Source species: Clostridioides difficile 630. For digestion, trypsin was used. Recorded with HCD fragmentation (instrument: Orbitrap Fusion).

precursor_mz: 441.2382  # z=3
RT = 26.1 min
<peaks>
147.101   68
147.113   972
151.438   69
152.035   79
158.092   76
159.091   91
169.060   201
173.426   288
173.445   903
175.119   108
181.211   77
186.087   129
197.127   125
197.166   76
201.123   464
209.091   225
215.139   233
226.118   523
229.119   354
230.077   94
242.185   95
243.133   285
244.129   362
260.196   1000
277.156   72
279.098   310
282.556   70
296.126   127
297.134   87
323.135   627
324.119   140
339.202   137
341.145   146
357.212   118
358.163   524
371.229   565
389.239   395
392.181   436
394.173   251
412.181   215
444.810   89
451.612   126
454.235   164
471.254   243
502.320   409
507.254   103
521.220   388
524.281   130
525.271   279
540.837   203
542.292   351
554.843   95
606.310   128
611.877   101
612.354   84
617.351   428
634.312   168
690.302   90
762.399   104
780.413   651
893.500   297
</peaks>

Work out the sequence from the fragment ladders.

Taking the precursor at m/z 441.2382 with its charge of 3+, we get a neutral mass of 1320.693 Da.

The y ladder begins at 19.018 (water plus a proton) and is read from the C-terminus:
y1 147.113: +128.095 = K
y2 260.196: +113.083 = L/I
y3 389.239: +129.043 = E
y4 502.320: +113.081 = L/I
y5 617.351: +115.031 = D
y6 780.413: +163.062 = Y
y7 893.500: +113.087 = L/I
MH+ exceeds the last y ion by 428.20, corresponding to unidentified residues

Reading from the N-terminal end, the b series starts at a proton (1.007):
b2 186.087: +185.080 = perhaps A + N, or G + Q (order unknown)
b 542.292: +356.205 = unidentified residues

Given the precursor mass, the b ion at 186.087 and the y ion at 893.500 break bonds that are 243.12 apart: perhaps D + K, or G + W, or R + S (order unknown)

Sequence with mass gaps: <185.080><243.12>LYDLELK. L stands for leucine or isoleucine, which have the same mass.

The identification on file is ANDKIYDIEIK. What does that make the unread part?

AN weighs 185.080, for the gap of 185.080.
DK weighs 243.122, for the gap of 243.12.
Peptide mass: 1320.693 Da (calculated).

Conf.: 99%
Fragment ions: 147.113 (y1), 158.092 (a2), 169.060 (b2-NH3), 186.087 (b2), 242.185 (y2-H2O), 260.196 (y2), 357.212 (int(DKI)), 358.163 (int(DIE)), 371.229 (y3-H2O), 389.239 (y3), 392.181 (int(IYD)), 412.181 (b4-NH3), 471.254 (int(NDKI)), 502.320 (y4), 521.220 (int(YDIE)), 524.281 (b5-H2O), 525.271 (b5-NH3), 542.292 (b5), 617.351 (y5), 762.399 (y6-H2O), 780.413 (y6), 893.500 (y7)